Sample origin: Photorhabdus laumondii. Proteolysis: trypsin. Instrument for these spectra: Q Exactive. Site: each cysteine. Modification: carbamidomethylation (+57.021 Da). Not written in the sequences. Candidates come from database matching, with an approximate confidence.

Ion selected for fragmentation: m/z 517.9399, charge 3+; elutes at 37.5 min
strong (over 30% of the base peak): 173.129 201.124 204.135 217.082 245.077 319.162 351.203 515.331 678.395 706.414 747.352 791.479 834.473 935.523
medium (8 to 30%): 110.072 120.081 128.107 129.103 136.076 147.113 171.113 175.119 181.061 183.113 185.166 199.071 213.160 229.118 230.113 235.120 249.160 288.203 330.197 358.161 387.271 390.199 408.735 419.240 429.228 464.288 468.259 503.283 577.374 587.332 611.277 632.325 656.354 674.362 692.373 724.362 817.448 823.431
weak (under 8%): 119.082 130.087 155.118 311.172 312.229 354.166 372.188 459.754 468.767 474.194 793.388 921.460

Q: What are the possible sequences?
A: HPLAVSSLDELAN(deam)GK (99%)

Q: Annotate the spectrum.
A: immonium H = 110.07, y1-18 = 129.10, y1-17 = 130.09, y1 = 147.11, y2 = 204.14, b2 = 235.12, y3 = 319.16, internal LDE = 358.16, y4-18 = 372.19, y4 = 390.20, b4 = 419.24, y5 = 503.28, b6-18 = 587.33, y6 = 632.33, b7-18 = 674.36, b7 = 692.37, y7 = 747.35

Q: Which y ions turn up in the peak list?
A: y1, y2, y3, y4, y5, y6 and y7.

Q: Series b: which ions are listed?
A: b2, b4 and b7.

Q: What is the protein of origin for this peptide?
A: 2-oxoglutarate dehydrogenase E1 component (sucA, A0A6L9JM94), residues 786 to 800.